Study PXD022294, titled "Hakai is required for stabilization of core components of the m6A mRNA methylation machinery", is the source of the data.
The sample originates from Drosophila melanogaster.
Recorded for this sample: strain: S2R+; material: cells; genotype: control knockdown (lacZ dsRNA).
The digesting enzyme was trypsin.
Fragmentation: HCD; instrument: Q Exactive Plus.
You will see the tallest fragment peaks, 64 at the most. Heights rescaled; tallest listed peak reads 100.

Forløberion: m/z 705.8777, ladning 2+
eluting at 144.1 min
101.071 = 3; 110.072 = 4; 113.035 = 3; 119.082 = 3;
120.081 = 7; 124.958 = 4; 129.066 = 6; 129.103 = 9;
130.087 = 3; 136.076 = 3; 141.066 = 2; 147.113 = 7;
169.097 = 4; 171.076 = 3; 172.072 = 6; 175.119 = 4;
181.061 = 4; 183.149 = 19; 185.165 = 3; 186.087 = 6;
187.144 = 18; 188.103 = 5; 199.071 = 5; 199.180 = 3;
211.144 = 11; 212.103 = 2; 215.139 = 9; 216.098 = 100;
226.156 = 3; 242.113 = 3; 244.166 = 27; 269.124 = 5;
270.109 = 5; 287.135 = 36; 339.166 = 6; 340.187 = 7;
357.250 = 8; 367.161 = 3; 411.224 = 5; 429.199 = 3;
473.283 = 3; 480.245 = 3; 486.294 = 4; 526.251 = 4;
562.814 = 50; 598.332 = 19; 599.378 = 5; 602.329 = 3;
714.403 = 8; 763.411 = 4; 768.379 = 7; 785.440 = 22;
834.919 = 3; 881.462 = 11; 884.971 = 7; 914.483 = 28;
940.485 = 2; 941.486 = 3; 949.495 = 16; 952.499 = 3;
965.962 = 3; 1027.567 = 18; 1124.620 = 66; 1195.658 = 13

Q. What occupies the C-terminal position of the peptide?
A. K (lysine).

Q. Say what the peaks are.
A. 147.11 y1 +K, 244.17 y2 +P, 357.25 y3 +L, 486.29 y4 +E, 599.38 y5 +L, 714.40 y6 +D, 785.44 y7 +A, 914.48 y8 +E, 1027.57 y9 +L, 1124.62 y10 +P, 562.81 y10^2, 1195.66 y11 +A, 598.33 y11^2, 216.10 b2 +TN, 287.14 b3 +A, 129.10 y1-H2O, 130.09 y1-NH3, 226.16 y2-H2O, 199.07 b2-NH3, 269.12 b3-H2O, 270.11 b3-NH3, 367.16 b4-NH3, 480.25 b5-NH3, 188.10 a2, 169.10 internal AP, 183.15 internal PL-CO, 186.09 internal NA, 211.14 internal PL, 340.19 internal PLE, 411.22 internal APLE, 429.20 internal LEAD, 526.25 internal PLEAD

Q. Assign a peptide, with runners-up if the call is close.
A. TNAPLEADLELPK
Match probability: 99%